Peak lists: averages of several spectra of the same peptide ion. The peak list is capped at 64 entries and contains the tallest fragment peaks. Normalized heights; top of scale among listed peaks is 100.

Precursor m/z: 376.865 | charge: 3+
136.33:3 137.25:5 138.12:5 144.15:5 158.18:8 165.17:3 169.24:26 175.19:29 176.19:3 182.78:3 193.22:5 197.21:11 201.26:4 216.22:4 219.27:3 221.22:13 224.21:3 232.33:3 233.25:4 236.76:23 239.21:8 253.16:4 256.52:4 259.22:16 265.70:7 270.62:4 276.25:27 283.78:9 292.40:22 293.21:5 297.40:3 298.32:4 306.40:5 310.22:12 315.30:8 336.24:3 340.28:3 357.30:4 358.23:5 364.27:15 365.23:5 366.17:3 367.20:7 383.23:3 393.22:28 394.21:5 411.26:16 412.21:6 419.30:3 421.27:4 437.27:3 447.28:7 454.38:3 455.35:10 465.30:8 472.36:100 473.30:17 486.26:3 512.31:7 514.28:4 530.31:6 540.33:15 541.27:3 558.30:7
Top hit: GDHTFVPVTR [0.99]
Modified residues: none | Chemical formula: C50H77N15O15 | Calculated mass: 1127.5724 Da | Matched intensity: 51% | Backbone bonds with an ion: 6 of 9
Peaks accounted for: 175.19 is y1, 236.76 is y4²⁺, 259.22 is y2-NH3, 276.25 is y2, 310.22 is b3, 393.22 is b4-H2O, 394.21 is b4-H2O isotope, 411.26 is b4, 454.38 is y4-H2O, 455.35 is y4-NH3, 472.36 is y4, 473.30 is y4 isotope, 540.33 is b5-H2O, 541.27 is b5-H2O isotope, 558.30 is b5

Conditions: Material from Zea mays was analysed. For these spectra the fragmentation method was HCD. Fragment m/z values are accurate only to about 0.5.